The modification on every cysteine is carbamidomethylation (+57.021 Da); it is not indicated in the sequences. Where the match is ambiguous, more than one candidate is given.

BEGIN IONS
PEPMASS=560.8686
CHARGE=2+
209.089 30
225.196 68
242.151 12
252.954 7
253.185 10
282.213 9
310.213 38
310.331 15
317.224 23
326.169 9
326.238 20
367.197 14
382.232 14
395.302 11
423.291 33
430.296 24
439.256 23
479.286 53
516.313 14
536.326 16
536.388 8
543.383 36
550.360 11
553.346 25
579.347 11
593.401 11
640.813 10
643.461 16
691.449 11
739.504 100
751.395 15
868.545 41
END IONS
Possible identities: no peptide assigned
Measured neutral mass: 1119.723 Da

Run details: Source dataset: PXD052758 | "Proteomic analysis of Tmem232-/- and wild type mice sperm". The sample material stems from Mus musculus. Digestion protease: trypsin. Source instrument: timsTOF Pro. The peak lists were processed by MaxQuant, which moves fragments of known charge to their 1+ m/z.